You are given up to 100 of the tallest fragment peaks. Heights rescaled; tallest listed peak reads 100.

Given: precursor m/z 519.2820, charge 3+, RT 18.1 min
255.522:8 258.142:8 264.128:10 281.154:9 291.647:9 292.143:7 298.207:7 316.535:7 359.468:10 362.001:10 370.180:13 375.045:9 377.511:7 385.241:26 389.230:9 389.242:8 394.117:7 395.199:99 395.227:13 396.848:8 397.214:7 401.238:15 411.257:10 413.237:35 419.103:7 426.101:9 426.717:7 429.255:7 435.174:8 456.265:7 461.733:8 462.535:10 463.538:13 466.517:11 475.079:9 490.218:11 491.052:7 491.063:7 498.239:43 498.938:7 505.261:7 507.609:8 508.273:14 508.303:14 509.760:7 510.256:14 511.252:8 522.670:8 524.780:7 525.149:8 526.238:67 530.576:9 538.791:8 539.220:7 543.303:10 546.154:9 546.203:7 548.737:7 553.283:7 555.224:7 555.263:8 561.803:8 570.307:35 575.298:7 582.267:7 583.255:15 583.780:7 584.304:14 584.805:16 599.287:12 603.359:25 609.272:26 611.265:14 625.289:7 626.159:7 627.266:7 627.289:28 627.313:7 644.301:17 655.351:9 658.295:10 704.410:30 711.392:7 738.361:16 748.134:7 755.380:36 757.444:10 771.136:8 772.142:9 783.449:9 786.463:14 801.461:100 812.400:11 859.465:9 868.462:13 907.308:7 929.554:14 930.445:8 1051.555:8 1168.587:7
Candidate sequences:
#1 QVANMT[Dehydrated]KPTTIIEK (outside chance)
Observed mass: 1554.824 Da
Annotated peaks: y(2)-H2O 258.142, b(3)-H2O 281.154, y(3) 389.242, b(4)-H2O 395.199, y(7)²⁺ 401.238, internal PTTI 413.237, b(8)²⁺ 426.717, b(5)-H2O 526.238, b(11)-H2O²⁺ 575.298, b(11)²⁺ 584.304, b(11)²⁺ iso1 584.805, a(6) 599.287, y(5) 603.359, b(6)-H2O 609.272, b(6) 627.289, y(6) 704.410, b(7)-NH3 738.361, b(7) 755.380, y(7)-H2O 783.449, y(7) 801.461, y(8) 929.554

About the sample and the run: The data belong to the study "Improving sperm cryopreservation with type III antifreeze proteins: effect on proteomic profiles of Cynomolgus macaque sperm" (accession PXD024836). Conditions of this sample: organism: Macaca fascicularis; material: sperm. For digestion, trypsin was used. Data acquired on timsTOF Pro.